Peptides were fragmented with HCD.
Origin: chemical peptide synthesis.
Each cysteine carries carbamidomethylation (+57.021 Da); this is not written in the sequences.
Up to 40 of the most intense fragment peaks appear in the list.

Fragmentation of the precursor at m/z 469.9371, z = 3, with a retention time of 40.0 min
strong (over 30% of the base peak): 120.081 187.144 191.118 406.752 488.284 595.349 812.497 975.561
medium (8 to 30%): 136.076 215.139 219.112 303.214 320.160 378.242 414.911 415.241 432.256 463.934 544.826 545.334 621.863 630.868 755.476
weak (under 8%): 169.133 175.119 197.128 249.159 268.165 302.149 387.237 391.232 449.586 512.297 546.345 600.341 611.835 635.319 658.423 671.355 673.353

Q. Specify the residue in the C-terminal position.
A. Arginine, i.e. R.

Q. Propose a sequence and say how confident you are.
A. FATIYGPLLEKR
Assignment confidence: very strong, 99%

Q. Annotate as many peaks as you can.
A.
120.08,Imm-F
136.08,Imm-Y
175.12,y(1)
187.14,internal TI-CO
191.12,a(2)
197.13,internal TI-H2O
215.14,internal TI
219.11,b(2)
268.17,internal GPL
302.15,b(3)-H2O
303.21,y(2)
320.16,b(3)
378.24,y(6)²⁺
406.75,y(7)²⁺
432.26,y(3)
463.93,parent-H2O³⁺
488.28,y(8)²⁺
544.83,y(9)²⁺
545.33,y(4)
595.35,y(10)²⁺
621.86,y(11)-H2O²⁺
630.87,y(11)²⁺
635.32,b(6)-H2O
658.42,y(5)
755.48,y(6)
812.50,y(7)
975.56,y(8)

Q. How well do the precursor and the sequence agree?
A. Calc. m/z 469.9380, error -1.9 ppm.

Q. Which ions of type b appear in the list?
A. b2 and b3.